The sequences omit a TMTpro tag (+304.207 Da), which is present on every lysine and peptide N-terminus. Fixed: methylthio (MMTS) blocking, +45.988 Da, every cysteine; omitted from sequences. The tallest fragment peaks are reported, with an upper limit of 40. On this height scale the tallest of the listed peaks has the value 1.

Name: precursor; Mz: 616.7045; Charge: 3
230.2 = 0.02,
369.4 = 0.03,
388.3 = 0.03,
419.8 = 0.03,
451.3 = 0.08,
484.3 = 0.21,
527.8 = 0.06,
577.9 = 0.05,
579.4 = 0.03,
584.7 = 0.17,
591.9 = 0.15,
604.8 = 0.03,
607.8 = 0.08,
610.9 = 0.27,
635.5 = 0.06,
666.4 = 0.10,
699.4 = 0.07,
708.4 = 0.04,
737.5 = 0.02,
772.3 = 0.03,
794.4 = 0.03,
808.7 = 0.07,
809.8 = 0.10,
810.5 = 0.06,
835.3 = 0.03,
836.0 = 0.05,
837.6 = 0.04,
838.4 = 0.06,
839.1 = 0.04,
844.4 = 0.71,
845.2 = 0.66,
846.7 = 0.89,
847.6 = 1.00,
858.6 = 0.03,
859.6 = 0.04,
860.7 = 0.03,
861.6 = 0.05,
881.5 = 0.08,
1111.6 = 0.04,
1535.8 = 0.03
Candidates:
  KTESQSQK [confident, 99%]
Molecular formula: C61[13C]21H141N15[15N]6O25
Intensity explained: 24%
Bond coverage: 7 of 7
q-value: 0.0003
Protein's organism: Homo sapiens
Order not shown by the fragments: none
Explained peaks:
230.2 = 0.02 (none),
369.4 = 0.03 (b1++),
388.3 = 0.03 (none),
419.8 = 0.03 (b2++),
451.3 = 0.08 (y1+),
484.3 = 0.21 (b3++),
527.8 = 0.06 (b4++),
577.9 = 0.05 (none),
579.4 = 0.03 (y2+),
584.7 = 0.17 (none),
591.9 = 0.15 (b5++),
604.8 = 0.03 (none),
607.8 = 0.08 (none),
610.9 = 0.27 (prec-H2O+++),
635.5 = 0.06 (b6++),
666.4 = 0.10 (y3+),
699.4 = 0.07 (b7++),
708.4 = 0.04 (none),
737.5 = 0.02 (b1+),
772.3 = 0.03 (none),
794.4 = 0.03 (y4+),
808.7 = 0.07 (none),
809.8 = 0.10 (none),
810.5 = 0.06 (a2+),
835.3 = 0.03 (none),
836.0 = 0.05 (none),
837.6 = 0.04 (none),
838.4 = 0.06 (none),
839.1 = 0.04 (none),
844.4 = 0.71 (none),
845.2 = 0.66 (none),
846.7 = 0.89 (none),
847.6 = 1.00 (none),
858.6 = 0.03 (none),
859.6 = 0.04 (none),
860.7 = 0.03 (none),
861.6 = 0.05 (none),
881.5 = 0.08 (y5+),
1111.6 = 0.04 (y7+),
1535.8 = 0.03 (none)

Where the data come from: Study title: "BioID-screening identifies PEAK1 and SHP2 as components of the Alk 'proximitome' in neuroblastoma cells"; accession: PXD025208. Source organism: Homo sapiens. Recorded for this sample: strain: neuroblastoma cell line expressing inducible ALK-BirA*; material: cells; extract: streptavidin pull-down of biotinylated proteins. The protease here was trypsin. MS2 spectra: CID, acquired on Orbitrap Fusion Lumos. MS2 resolution: low (0.5 m/z tolerance).